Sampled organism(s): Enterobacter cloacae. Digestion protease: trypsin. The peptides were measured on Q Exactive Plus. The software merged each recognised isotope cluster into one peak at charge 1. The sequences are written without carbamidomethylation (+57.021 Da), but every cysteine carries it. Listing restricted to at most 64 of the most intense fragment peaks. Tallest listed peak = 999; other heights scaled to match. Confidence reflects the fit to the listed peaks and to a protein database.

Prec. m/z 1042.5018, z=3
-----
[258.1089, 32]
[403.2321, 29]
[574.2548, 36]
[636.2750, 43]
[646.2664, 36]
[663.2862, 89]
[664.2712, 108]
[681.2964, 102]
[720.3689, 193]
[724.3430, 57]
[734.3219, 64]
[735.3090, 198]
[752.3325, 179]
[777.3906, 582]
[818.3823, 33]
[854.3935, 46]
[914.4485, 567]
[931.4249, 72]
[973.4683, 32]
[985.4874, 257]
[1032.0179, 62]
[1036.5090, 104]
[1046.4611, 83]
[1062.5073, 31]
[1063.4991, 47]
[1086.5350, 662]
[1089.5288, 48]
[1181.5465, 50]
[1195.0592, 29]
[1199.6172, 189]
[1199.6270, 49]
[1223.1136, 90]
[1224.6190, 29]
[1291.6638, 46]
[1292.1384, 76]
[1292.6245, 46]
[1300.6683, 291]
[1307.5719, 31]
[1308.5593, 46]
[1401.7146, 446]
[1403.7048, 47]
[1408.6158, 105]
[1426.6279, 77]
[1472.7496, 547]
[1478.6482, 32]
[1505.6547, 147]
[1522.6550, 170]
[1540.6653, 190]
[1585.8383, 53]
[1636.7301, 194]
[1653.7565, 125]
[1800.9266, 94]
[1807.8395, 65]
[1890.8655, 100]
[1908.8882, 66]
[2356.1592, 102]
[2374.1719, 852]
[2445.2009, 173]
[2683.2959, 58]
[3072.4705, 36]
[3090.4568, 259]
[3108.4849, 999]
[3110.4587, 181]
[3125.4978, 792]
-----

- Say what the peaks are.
    258.11 b2
  403.23 y3
  574.25 int PVDFD
  663.29 b12^2
  664.27 b6-NH3
  681.30 b6
  720.37 y6
  724.34 a7
  734.32 b7-H2O
  735.31 b7-NH3
  752.33 b7
  777.39 y7
  818.38 b15-H2O^2
  854.39 b16-NH3^2
  914.45 y8
  931.42 b9-NH3
  985.49 y9
  1032.02 y19^2
  1036.51 p-H2O^3
  1046.46 b10-NH3
  1062.51 b20-NH3^2
  1086.54 y10
  1089.53 y20^2
  1195.06 b23-NH3^2
  1199.62 y11
  1223.11 y23^2
  1300.67 y12
  1307.57 b12-H2O
  1308.56 b12-NH3
  1401.71 y13
  1408.62 b13-H2O
  1426.63 b13
  1472.75 y14
  1522.66 b14-H2O
  1540.67 b14
  1585.84 y15
  1636.73 b15-NH3
  1653.76 b15
  1800.93 y17
  1807.84 b17-H2O
  1908.89 b18-H2O
  2356.16 y22-H2O
  2374.17 y22
  2445.20 y23
  2683.30 y25
  3125.50 p

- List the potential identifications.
  #1 QENATHAPVDFDTNIATTITAHGPGYIDR: 99%

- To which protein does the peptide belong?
  Formate acetyltransferase (pflB, A0A7H8UCN3), residues 68 to 96.

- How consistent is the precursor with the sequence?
  That is an error of -0.5 ppm, since the calculated m/z is 1042.5023.